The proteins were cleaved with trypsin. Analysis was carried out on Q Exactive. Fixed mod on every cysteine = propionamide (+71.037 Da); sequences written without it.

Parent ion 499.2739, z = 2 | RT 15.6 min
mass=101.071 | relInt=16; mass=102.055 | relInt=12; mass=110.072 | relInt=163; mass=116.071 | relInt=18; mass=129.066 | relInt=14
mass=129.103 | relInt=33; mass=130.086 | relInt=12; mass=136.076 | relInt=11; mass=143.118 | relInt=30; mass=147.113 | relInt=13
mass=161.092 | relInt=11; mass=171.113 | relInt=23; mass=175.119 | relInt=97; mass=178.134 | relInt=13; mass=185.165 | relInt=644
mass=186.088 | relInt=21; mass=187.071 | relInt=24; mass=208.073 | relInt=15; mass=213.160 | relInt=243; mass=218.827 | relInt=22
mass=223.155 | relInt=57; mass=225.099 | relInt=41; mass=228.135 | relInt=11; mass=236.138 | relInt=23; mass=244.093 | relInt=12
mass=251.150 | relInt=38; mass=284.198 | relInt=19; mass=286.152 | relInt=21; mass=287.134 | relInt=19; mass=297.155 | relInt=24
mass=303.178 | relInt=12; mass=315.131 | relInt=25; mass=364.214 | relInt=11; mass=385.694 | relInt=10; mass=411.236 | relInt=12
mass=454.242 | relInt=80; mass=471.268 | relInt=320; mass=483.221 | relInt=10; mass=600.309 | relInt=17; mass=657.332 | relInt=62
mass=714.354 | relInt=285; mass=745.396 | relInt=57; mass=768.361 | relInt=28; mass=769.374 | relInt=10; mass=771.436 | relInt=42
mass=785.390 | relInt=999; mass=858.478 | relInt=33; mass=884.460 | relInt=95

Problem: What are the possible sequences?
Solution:
  IVAGGEPAQR - 99%

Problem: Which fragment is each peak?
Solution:
  101.071 imm(Q)
  102.055 imm(E)
  129.066 internal AG
  143.118 internal VA-CO
  171.113 internal VA
  175.119 y1+
  185.165 a2+
  186.088 internal AGG
  187.071 internal GE
  213.160 b2+
  228.135 internal VAG
  244.093 internal GGE
  284.198 b3+
  286.152 y2-NH3+
  297.155 internal PAQ
  303.178 y2+
  315.131 internal AGGE
  454.242 y4-NH3+
  471.268 y4+
  600.309 y5+
  657.332 y6+
  714.354 y7+
  768.361 y8-NH3+
  785.390 y8+
  884.460 y9+

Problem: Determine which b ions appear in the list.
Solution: b2 and b3.

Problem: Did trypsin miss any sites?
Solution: There are none.

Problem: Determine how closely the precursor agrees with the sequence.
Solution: The expected m/z is 499.2749, making the error -2.0 ppm.